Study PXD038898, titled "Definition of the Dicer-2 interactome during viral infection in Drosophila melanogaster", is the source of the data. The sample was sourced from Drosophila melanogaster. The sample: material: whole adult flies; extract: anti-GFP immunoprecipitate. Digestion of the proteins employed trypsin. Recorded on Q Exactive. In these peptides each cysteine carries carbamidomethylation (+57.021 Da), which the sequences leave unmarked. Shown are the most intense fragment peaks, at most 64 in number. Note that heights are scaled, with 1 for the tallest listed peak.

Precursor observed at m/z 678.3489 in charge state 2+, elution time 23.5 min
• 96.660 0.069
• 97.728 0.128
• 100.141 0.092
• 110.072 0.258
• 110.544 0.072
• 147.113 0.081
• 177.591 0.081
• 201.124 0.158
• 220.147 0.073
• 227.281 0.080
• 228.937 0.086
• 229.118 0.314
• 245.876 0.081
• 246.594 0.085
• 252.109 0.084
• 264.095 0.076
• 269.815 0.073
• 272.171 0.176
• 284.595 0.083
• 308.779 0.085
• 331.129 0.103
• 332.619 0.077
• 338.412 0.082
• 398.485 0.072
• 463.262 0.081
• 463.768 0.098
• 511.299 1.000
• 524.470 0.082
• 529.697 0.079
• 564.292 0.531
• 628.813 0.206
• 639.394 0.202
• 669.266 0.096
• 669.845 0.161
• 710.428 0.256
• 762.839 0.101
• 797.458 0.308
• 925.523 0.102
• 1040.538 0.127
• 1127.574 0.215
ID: VESDQSAKPAAPR (prob. 0.99)
Mods: none
Elemental formula: C56H94N18O21
Explained intensity: 59%
Bonds covered: 9 of 12
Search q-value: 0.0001
Precursor neutral mass: 1354.683 Da
Fragment matches: a2 (201.12) | b2 (229.12) | y2 (272.17) | y9(2+) (463.26) | y5 (511.30) | y11(2+) (564.29) | y12(2+) (628.81) | y6 (639.39) | y7 (710.43) | y8 (797.46) | y9 (925.52) | y10 (1040.54) | y11 (1127.57)